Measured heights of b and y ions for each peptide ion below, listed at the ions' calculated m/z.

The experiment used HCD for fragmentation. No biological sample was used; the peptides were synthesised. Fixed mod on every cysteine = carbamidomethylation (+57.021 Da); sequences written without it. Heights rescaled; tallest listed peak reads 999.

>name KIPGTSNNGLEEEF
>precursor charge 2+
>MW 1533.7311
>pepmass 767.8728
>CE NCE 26
166.086=444 [y1+]
242.186=999 [b2+]
295.129=259 [y2+]
424.171=148 [y3+]
497.308=74 [b5+]
553.214=37 [y4+]
556.291=111 [b11++]
620.812=259 [b12++]
685.333=629 [b13++]
698.383=37 [b7+]
723.320=37 [y6+]
812.426=74 [b8+]
869.448=74 [b9+]
982.532=333 [b10+]
1111.574=370 [b11+]
1240.617=370 [b12+]
1293.559=888 [y12+]
1369.659=37 [b13+]
$$$$

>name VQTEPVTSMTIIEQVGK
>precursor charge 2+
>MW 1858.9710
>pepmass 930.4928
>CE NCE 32
147.113=40 [y1+]
204.134=150 [y2+]
228.134=999 [b2+]
303.203=100 [y3+]
329.182=300 [b3+]
431.261=110 [y4+]
458.225=100 [b4+]
555.277=10 [b5+]
560.304=220 [y5+]
654.346=30 [b6+]
673.388=240 [y6+]
701.884=140 [y13++]
786.472=110 [y7+]
842.425=10 [b8+]
880.959=10 [y16++]
887.520=180 [y8+]
1018.560=110 [y9+]
1105.592=220 [y10+]
1206.640=360 [y11+]
1305.708=60 [y12+]
1402.761=839 [y13+]
1531.804=70 [y14+]
1632.851=160 [y15+]
$$$$

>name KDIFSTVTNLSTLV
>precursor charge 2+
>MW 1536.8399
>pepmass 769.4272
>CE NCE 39
244.129=595 [b2+]
357.213=642 [b3+]
446.742=131 [b8++]
504.282=619 [b4+]
560.306=166 [b10++]
591.314=488 [b5+]
692.361=797 [b6+]
791.430=999 [b7+]
892.477=488 [b8+]
1006.520=809 [b9+]
1119.604=143 [b10+]
1206.636=250 [b11+]
$$$$

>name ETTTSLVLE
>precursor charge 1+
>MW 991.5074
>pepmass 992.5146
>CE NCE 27
231.098=68 [b2+]
261.145=272 [y2+]
332.145=68 [b3+]
360.213=114 [y3+]
433.193=182 [b4+]
473.297=91 [y4+]
520.225=340 [b5+]
560.329=68 [y5+]
633.309=999 [b6+]
732.377=954 [b7+]
845.461=159 [b8+]
$$$$

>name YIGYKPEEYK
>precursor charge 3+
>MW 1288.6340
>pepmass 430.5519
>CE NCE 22
147.113=70 [y1+]
277.155=230 [b2+]
310.176=210 [y2+]
333.161=20 [y5++]
334.176=20 [b3+]
397.208=80 [y6++]
439.219=20 [y3+]
478.740=20 [y7++]
507.251=999 [y8++]
563.793=110 [y9++]
665.314=290 [y5+]
793.409=40 [y6+]
$$$$

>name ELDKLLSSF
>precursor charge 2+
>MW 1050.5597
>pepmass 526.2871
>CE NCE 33
166.086=999 [y1+]
243.134=40 [b2+]
253.118=509 [y2+]
340.150=130 [y3+]
453.234=20 [y4+]
486.256=30 [b4+]
599.340=70 [b5+]
694.413=250 [y6+]
712.424=60 [b6+]
799.456=30 [b7+]
809.440=210 [y7+]
886.488=20 [b8+]
922.524=20 [y8+]
$$$$

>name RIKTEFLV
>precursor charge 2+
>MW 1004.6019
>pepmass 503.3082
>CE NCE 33
118.086=208 [y1+]
231.170=444 [y2+]
250.171=28 [b4++]
270.192=180 [b2+]
314.692=153 [b5++]
388.227=597 [b6++]
398.287=208 [b3+]
444.769=347 [b7++]
499.335=125 [b4+]
628.378=943 [b5+]
775.446=999 [b6+]
888.530=264 [b7+]
$$$$

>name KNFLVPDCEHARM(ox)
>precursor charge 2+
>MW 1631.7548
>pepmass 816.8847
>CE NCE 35
166.053=118 [y1+]
243.145=294 [b2+]
322.154=20 [y2+]
390.214=235 [b3+]
393.191=39 [y3+]
503.298=294 [b4+]
516.205=137 [y8++]
530.250=98 [y4+]
602.366=372 [b5+]
819.324=176 [y6+]
934.351=39 [y7+]
1031.403=999 [y8+]
1130.472=196 [y9+]
1243.556=78 [y10+]
1390.624=39 [y11+]
$$$$

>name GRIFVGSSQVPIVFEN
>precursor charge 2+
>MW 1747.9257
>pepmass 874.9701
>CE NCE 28
133.061=80 [y1+]
262.103=180 [y2+]
327.214=10 [b3+]
409.172=310 [y3+]
466.751=30 [b9++]
474.282=40 [b4+]
508.240=130 [y4+]
516.285=80 [b10++]
564.812=190 [b11++]
573.351=90 [b5+]
621.354=200 [b12++]
630.372=20 [b6+]
670.888=180 [b13++]
717.404=30 [b7+]
718.377=559 [y6+]
744.422=70 [b14++]
804.436=20 [b8+]
808.943=40 [b15++]
817.445=30 [y7+]
932.495=130 [b9+]
1031.563=999 [b10+]
1241.700=310 [b12+]
1340.769=410 [b13+]
1487.837=130 [b14+]
1616.880=10 [b15+]
$$$$